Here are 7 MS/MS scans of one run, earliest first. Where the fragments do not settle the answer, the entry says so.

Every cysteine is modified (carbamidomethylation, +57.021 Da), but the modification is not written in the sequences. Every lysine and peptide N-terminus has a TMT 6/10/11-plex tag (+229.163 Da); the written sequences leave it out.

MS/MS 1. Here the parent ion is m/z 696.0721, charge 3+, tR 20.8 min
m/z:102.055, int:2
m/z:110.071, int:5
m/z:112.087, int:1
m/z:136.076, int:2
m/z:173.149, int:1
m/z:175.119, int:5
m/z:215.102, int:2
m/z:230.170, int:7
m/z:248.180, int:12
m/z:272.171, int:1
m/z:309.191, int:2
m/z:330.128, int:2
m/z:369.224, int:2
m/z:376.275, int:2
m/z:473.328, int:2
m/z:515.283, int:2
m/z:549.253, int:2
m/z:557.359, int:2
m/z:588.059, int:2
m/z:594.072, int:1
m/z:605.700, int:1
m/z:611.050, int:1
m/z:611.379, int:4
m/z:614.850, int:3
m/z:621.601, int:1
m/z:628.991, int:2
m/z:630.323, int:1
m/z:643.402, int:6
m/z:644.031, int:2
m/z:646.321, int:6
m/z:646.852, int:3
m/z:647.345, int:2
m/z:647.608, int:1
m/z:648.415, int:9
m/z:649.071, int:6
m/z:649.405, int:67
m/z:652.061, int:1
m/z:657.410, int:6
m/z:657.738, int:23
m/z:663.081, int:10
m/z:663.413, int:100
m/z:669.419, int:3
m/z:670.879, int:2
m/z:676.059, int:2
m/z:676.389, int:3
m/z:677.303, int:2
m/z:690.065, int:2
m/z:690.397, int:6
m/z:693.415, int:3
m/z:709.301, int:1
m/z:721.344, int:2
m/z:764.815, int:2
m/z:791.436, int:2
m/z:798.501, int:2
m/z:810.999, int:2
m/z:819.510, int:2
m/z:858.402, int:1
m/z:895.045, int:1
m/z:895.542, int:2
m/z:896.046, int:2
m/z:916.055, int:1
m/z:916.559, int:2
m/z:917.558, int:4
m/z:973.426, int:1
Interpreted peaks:
- 175.119: y1 +R
- 272.171: y2 +P
- 369.224: y3 +P
- 693.415: y6 +PAR
- 557.359: b5++
- 676.389: y6-NH3
- 648.415: b7-H3PO4++
- 663.413: prec-H3PO4+++
- 690.065: prec-H2O+++
- 690.397: prec-NH3+++
- 102.055: immonium E
- 112.087: immonium R-NH3
- 230.170: tag ion
Best hit: IKQERLS[+79.9663]PARPPR, probability 0.90
PTMs: phosphorylation on S7 | Formula: C83[13C]8H159N26[15N]2O25P | Backbone bonds with an ion: 5 of 12 | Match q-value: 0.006 | Species: Danio rerio | Neutral mass: 2085.194 Da | Residues the ladder does not order: I1-R5, L6-S7, P8-R10

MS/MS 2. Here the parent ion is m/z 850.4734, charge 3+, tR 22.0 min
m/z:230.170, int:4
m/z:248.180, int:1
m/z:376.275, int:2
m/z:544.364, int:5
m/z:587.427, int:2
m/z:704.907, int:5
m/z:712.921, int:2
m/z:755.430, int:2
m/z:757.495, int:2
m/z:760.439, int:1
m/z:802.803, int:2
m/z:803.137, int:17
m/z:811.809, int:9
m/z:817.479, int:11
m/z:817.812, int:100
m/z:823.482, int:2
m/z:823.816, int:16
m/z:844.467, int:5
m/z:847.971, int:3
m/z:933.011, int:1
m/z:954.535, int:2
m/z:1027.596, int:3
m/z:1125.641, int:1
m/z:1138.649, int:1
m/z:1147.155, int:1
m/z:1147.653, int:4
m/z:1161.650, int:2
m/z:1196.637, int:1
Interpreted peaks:
- 376.275: y1 +K
- 544.364: y3 +PA
- 760.439: y5 +SE
- 1027.596: y8 +PAV
- 704.907: y11++ +PQR
- 755.430: y12++ +T
- 847.971: y14++ +NA
- 587.427: b1 +K
- 933.011: y16-H3PO4++
- 757.495: b3-H3PO4
- 712.921: b9-H3PO4++
- 954.535: b14-H3PO4++
- 817.812: prec-H3PO4+++
- 844.467: prec-H2O+++
- 230.170: tag ion
Best hit: KTS[+79.9663]NATPQRPAVSEPAK, probability 0.80 / KT[+79.9663]SNATPQRPAVSEPAK, probability 0.15
Localization is not certain.
Species: Danio rerio | Neutral mass: 2548.398 Da

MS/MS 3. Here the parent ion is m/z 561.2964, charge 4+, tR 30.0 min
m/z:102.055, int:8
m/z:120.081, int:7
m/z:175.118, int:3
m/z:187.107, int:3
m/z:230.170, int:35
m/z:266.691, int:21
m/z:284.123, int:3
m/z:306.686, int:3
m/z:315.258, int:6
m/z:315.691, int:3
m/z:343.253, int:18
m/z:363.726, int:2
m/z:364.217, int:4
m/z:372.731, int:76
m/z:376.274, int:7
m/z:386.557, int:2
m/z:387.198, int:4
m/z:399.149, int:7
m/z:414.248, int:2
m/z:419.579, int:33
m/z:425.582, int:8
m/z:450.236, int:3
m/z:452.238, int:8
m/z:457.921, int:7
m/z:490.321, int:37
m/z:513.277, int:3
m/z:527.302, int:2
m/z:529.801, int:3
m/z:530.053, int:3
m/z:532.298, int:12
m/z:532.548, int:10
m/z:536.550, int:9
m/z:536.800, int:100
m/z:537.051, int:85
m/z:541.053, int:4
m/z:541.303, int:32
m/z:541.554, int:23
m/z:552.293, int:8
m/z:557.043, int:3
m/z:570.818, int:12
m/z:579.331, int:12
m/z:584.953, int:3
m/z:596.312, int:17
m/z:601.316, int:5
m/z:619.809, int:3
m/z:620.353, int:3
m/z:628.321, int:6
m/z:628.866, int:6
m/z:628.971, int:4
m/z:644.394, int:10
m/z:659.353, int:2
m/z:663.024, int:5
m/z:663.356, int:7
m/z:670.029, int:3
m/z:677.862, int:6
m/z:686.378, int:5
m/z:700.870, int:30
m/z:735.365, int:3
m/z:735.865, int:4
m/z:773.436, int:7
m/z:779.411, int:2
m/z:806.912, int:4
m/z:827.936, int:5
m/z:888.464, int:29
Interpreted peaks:
- 376.274: y1 +K
- 266.691: y2++ +R
- 372.731: y4++ +PD
- 628.321: y8++
- 452.238: y9+++ +V
- 735.365: y10++ +D
- 584.953: y13+++ +PGE
- 343.253: b1 +I
- 490.321: b2 +F
- 644.394: b4 +PG
- 773.436: b5 +E
- 888.464: b6 +D
- 659.353: b10++
- 315.691: y3-NH3++
- 363.726: y4-H2O++
- 364.217: y4-NH3++
- 414.248: y5-H3PO4++
- 579.331: y8-H3PO4++
- 619.809: y8-NH3++
- 628.866: y9-H3PO4++
- 686.378: y10-H3PO4++
- 779.411: y12-H3PO4++
- 827.936: y13-H3PO4++
- 700.870: b11-H3PO4++
- 806.912: b13-H3PO4++
- 315.258: a1
- 536.800: prec-H3PO4++++
- 557.043: prec-NH3++++
- 187.107: internal-VS
- 284.123: internal-PGE
- 399.149: internal-PGED
- 102.055: immonium E
- 120.081: immonium F
- 230.170: tag ion
- 537.051: prec-H3PO4++++ isotope
- 735.865: y10++ isotope
Best hit: IFPGEDVSSRT[+79.9663]PDRK, probability 0.98
PTMs: phosphorylation on T11 | Formula: C89[13C]8H159N24[15N]2O32P | Backbone bonds with an ion: 10 of 14 | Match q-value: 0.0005 | Species: Danio rerio | Neutral mass: 2241.156 Da | Residues the ladder does not order: P3-G4, S8-R10, P12-D13

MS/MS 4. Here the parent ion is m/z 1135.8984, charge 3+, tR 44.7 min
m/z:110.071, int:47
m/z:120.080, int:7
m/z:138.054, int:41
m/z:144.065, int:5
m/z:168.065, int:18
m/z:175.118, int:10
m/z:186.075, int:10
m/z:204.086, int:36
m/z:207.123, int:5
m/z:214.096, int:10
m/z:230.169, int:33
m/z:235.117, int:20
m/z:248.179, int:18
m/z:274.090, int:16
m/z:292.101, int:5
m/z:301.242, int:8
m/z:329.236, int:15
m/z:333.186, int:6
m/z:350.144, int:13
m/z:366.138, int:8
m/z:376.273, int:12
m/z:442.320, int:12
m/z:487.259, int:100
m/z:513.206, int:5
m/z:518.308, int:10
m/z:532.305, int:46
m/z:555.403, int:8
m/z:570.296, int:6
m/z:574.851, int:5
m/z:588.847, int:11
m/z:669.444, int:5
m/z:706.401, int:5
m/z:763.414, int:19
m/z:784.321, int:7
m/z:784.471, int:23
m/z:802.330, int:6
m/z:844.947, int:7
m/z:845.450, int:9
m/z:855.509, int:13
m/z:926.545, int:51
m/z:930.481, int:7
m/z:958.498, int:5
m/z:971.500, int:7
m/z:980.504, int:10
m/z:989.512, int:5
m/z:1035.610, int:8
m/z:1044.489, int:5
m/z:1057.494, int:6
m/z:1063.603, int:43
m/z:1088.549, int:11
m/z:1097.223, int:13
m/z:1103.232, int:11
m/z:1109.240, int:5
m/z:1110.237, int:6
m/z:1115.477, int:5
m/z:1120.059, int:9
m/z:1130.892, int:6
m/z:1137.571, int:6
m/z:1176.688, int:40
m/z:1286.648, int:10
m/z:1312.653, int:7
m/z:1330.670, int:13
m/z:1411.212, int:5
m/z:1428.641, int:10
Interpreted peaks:
- 175.118: y1 +R
- 333.186: y3 +GT
- 487.259: y5 +PG
- 1428.641: y14
- 1115.477: y21++
- 329.236: b1 +V
- 442.320: b2 +I
- 555.403: b3 +L
- 669.444: b4 +N
- 784.471: b5 +D
- 855.509: b6 +A
- 926.545: b7 +A
- 1063.603: b8 +H
- 532.305: b8++
- 1176.688: b9 +L
- 588.847: b9++
- 763.414: b12++ +PHD
- 844.947: b13++ +Y
- 989.512: b16++ +STT
- 570.296: y6-H3PO4
- 1330.670: y14-H3PO4
- 980.504: b16-H2O++
- 1411.212: b25-H3PO4++
- 301.242: a1
- 1035.610: a8
- 1103.232: prec-H3PO4+++
- 207.123: internal-PH-CO
- 235.117: internal-PH
- 350.144: internal-PHD
- 513.206: internal-PHDY
- 110.071: immonium H
- 120.080: immonium F
- 230.169: tag ion
- 845.450: b13++ isotope
Best hit: VILNDAAHLPHDYSTTPGGTLFSTT[+79.9663]PGGTR, probability 0.85 / VILNDAAHLPHDYSTTPGGTLFS[+79.9663]TTPGGTR, probability 0.05
Localization is not certain.
PTMs: phosphorylation on T25 | Formula: C144[13C]4H231N39[15N]O50P | Backbone bonds with an ion: 15 of 29 | Species: Danio rerio | Neutral mass: 3404.673 Da | Residues the ladder does not order: P10-D12, S14-T16, P17-T25, P26-G27, G28-T29

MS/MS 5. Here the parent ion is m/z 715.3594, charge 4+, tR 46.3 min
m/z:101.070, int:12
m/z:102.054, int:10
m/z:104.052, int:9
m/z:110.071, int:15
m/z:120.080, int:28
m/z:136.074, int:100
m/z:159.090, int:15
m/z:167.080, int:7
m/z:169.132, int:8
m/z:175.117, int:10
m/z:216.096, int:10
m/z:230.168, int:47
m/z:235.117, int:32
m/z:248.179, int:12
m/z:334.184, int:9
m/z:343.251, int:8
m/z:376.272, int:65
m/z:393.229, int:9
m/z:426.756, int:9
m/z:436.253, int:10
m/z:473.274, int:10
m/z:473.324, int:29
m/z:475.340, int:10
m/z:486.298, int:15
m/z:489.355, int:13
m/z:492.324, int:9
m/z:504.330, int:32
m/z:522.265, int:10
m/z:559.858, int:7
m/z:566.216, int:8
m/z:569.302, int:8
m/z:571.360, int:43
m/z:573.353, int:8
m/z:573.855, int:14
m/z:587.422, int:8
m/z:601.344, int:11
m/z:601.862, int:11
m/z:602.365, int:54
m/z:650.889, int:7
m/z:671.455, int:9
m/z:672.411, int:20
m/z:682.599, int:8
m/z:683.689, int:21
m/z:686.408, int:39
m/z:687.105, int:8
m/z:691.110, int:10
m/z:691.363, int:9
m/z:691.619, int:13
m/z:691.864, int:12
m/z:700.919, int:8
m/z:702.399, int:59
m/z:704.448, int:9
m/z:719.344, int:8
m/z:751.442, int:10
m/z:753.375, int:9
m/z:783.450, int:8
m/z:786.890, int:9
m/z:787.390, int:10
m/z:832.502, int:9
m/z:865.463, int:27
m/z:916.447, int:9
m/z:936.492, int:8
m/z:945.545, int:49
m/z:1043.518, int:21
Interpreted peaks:
- 175.117: y1 +R
- 486.298: y4 +PTL
- 1043.518: y9
- 522.265: y9++
- 343.251: b1 +L
- 571.360: b3 +LD
- 702.399: b4 +M
- 865.463: b5 +Y
- 936.492: b6 +A
- 751.442: y7-H3PO4
- 945.545: y9-H3PO4
- 473.274: y9-H3PO4++
- 334.184: internal-PHV
- 101.070: immonium Q
- 102.054: immonium E
- 104.052: immonium M
- 110.071: immonium H
- 136.074: immonium Y
- 230.168: tag ion
Best hit: LLDMYASQSEDPHVPPPVS[+79.9663]PTLR, probability 0.90
PTMs: phosphorylation on S19 | Formula: C121[13C]4H198N30[15N]O41PS | Backbone bonds with an ion: 8 of 22 | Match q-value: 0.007 | Species: Danio rerio | Neutral mass: 2857.408 Da | Residues the ladder does not order: L2-D3, S7-V14, P15-S19, P20-L22

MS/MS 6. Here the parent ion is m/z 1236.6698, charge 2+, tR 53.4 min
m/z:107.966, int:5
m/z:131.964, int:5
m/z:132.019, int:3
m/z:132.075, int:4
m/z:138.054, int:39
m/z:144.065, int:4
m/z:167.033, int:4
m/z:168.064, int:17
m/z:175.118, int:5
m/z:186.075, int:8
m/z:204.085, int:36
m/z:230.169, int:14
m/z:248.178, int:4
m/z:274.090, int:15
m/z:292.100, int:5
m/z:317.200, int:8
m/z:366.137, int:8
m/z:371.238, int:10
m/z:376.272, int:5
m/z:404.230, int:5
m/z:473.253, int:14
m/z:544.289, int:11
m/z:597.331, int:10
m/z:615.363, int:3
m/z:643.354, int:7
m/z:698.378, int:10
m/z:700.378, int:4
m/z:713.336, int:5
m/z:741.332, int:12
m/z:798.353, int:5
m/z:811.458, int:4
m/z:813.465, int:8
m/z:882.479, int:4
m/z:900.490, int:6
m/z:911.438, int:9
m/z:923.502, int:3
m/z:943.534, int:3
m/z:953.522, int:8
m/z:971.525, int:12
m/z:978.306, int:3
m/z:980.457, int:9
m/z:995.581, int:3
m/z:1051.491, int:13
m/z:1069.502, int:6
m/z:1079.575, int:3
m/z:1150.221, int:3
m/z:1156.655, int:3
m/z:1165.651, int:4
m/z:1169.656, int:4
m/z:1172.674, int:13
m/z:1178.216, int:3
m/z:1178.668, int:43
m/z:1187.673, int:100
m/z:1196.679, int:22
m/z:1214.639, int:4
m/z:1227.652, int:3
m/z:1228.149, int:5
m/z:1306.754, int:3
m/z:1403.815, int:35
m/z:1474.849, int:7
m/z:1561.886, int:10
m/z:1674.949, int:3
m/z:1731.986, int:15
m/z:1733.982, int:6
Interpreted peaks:
- 175.118: y1 +R
- 371.238: y3 +PV
- 597.331: y5 +PE
- 698.378: y6 +T
- 811.458: y7 +I
- 995.581: y9 +AL
- 1306.754: y12 +PLT
- 1403.815: y13 +P
- 1474.849: y14 +A
- 1561.886: y15 +S
- 1731.986: y17 +GL
- 317.200: b1 +S
- 404.230: b2 +S
- 741.332: b5 +S[+79.9663]AV
- 798.353: b6 +G
- 911.438: b7 +L
- 1069.502: b9 +SA
- 473.253: b3-H3PO4
- 544.289: b4-H3PO4
- 643.354: b5-H3PO4
- 700.378: b6-H3PO4
- 813.465: b7-H3PO4
- 900.490: b8-H3PO4
- 980.457: b8-H2O
- 971.525: b9-H3PO4
- 1051.491: b9-H2O
- 713.336: a5
- 1187.673: prec-H3PO4++
- 1227.652: prec-H2O++
- 1228.149: prec-NH3++
- 230.169: tag ion
Best hit: SSS[+79.9663]AVGLSAPPLTALITPEPVR, probability 0.95
PTMs: phosphorylation on S3 | Formula: C104[13C]4H184N26[15N]O36P | Backbone bonds with an ion: 14 of 21 | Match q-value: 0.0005 | Species: Danio rerio | Neutral mass: 2471.325 Da | Residues the ladder does not order: S3-V5, P11-T13, A14-L15, P18-E19, P20-V21

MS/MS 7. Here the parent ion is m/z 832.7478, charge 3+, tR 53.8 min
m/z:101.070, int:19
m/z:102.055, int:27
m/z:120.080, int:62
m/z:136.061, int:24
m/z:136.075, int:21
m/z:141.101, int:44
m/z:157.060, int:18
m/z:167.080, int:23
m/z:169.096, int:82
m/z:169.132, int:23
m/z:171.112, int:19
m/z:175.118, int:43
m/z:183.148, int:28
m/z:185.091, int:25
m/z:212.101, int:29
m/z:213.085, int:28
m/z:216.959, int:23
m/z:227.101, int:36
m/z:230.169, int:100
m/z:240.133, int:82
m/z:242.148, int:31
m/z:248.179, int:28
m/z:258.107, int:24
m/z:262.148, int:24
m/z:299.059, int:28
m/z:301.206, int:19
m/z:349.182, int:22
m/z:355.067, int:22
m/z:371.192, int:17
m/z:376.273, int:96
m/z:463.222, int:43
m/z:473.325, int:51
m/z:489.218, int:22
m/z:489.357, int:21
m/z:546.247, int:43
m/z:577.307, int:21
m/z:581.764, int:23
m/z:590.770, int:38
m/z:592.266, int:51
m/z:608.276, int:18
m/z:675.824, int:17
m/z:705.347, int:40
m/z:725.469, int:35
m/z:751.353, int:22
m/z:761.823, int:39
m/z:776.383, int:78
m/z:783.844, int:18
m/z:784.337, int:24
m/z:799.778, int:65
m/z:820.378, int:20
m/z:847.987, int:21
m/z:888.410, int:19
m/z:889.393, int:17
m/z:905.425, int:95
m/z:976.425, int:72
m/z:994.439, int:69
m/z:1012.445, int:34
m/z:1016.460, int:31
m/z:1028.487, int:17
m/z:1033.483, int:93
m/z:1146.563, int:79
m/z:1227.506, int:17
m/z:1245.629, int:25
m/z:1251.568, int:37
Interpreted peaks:
- 175.118: y1 +R
- 262.148: y2 +S
- 349.182: y3 +S
- 463.222: y4 +N
- 592.266: y5 +E
- 705.347: y6 +L
- 776.383: y7 +A
- 905.425: y8 +E
- 1033.483: y9 +Q
- 1146.563: y10 +L
- 1245.629: y11 +V
- 751.353: b5
- 1012.445: b8 +SSS
- 1251.568: b11 +PAA
- 1016.460: y9-NH3
- 820.378: b6-H2O
- 994.439: b8-H2O
- 240.133: internal-PAA
- 242.148: internal-AAV
- 371.192: internal-LQE
- 101.070: immonium Q
- 102.055: immonium E
- 230.169: tag ion
Best hit: PSS[+79.9663]LGSSSPAAVLQEALENSSR, probability 0.55 / PS[+79.9663]SLGSSSPAAVLQEALENSSR, probability 0.45
Localization is not certain.
Species: Danio rerio | Neutral mass: 2495.222 Da

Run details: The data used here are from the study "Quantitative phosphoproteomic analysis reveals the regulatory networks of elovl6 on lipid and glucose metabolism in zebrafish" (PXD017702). Taxonomy: Danio rerio. Sample details: material: liver; extract: IMAC phosphopeptide enrichment; tmt mix: wild type and elovl6 knockout livers. The proteins were cleaved with trypsin. Fragmentation by HCD; spectra measured on Q Exactive Plus.